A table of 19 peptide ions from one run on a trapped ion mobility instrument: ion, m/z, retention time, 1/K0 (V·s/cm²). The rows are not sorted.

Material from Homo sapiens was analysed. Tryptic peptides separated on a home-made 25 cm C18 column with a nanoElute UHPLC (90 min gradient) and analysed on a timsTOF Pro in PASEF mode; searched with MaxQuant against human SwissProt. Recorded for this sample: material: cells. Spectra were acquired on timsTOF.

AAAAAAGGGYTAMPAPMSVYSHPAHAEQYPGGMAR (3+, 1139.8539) RT 45.5 min; 1/K0 = 1.186
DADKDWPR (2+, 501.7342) RT 12.6 min; 1/K0 = 0.837
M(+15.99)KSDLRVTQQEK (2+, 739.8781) RT 21.3 min; 1/K0 = 1.044
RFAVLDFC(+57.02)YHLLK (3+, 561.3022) RT 63.9 min; 1/K0 = 0.871
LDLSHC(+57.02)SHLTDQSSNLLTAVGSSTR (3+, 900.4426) RT 51.3 min; 1/K0 = 1.045
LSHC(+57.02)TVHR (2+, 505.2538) RT 6.3 min; 1/K0 = 0.845
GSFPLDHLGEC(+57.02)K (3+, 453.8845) RT 37.3 min; 1/K0 = 0.760
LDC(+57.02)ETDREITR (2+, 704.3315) RT 11.4 min; 1/K0 = 0.992
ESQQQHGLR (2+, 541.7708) RT 6.4 min; 1/K0 = 0.866
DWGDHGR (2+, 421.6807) RT 7.6 min; 1/K0 = 0.782
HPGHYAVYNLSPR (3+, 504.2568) RT 20.5 min; 1/K0 = 0.845
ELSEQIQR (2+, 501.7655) RT 13.9 min; 1/K0 = 0.836
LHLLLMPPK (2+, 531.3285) RT 38.4 min; 1/K0 = 0.866
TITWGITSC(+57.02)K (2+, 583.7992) RT 41.5 min; 1/K0 = 0.904
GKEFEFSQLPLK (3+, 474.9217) RT 50.7 min; 1/K0 = 0.802
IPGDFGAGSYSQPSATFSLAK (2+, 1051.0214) RT 60.4 min; 1/K0 = 1.223
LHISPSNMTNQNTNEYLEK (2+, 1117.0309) RT 36.1 min; 1/K0 = 1.238
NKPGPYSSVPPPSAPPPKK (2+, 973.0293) RT 14.3 min; 1/K0 = 1.144
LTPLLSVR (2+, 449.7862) RT 45.4 min; 1/K0 = 0.831